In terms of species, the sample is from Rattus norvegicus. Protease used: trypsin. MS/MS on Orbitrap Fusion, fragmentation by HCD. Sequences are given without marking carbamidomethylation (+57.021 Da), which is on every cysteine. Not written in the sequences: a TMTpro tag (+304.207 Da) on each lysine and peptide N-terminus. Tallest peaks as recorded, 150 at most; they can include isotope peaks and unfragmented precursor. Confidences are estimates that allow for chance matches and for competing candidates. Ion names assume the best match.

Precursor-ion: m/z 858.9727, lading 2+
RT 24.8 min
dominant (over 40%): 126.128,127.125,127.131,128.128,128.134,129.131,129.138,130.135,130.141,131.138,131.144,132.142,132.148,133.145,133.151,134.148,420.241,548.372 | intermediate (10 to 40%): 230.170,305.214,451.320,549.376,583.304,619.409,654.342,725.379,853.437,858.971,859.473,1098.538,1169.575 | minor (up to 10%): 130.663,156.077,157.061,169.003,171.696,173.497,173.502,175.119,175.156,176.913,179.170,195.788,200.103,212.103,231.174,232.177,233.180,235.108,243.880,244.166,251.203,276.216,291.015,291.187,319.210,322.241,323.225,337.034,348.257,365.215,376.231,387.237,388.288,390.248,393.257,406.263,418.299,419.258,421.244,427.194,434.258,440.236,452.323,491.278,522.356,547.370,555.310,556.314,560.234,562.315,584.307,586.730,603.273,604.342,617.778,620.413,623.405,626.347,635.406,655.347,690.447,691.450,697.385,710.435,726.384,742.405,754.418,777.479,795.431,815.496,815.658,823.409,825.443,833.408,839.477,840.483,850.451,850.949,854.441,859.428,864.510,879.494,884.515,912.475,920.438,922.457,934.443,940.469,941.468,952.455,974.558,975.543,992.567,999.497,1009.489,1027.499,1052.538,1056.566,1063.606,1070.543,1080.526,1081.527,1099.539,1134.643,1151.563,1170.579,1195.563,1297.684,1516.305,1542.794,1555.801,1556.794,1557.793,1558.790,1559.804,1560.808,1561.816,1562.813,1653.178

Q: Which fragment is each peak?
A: reporter ion at 126.13; reporter ion at 127.13; reporter ion at 127.13; reporter ion at 128.13; reporter ion at 128.13; reporter ion at 129.13; reporter ion at 129.14; reporter ion at 130.14; reporter ion at 130.14; reporter ion at 131.14; reporter ion at 131.14; reporter ion at 132.14; reporter ion at 132.15; reporter ion at 133.15; reporter ion at 133.15; reporter ion at 134.15; internal AQ at 200.10; internal YA at 235.11; whole tag at 305.21; b1 at 420.24; b1 13C at 421.24; y1 at 451.32; y1 13C at 452.32; y2 at 548.37; y2 13C at 549.38; a2 at 555.31; a2 13C at 556.31; b2 at 583.30; b2 13C at 584.31; y3 at 619.41; y3 13C at 620.41; a3 at 626.35; b3 at 654.34; b3 13C at 655.35; y4 at 690.45; y4 13C at 691.45; a4 at 697.39; b4 at 725.38; b4 13C at 726.38; y5 at 777.48; a5 at 825.44; b5 at 853.44; b5 13C at 854.44; parent++ at 858.97; parent++ 13C at 859.47; y6 at 864.51; a6 at 912.48; b6-H2O at 922.46; b6 at 940.47; b6 13C at 941.47; y7-H2O at 974.56; y7-NH3 at 975.54; y7 at 992.57; b7-H2O at 1009.49; b7 at 1027.50; y8 at 1063.61; a8 at 1070.54; b8-H2O at 1080.53; b8-H2O 13C at 1081.53; b8 at 1098.54; b8 13C at 1099.54; y9 at 1134.64; b9-H2O at 1151.56; b9 at 1169.58; b9 13C at 1170.58

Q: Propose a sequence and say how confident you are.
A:
  DYAAQSSAAPK (confidence 99%)

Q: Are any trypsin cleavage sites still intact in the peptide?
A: Missed sites: 0.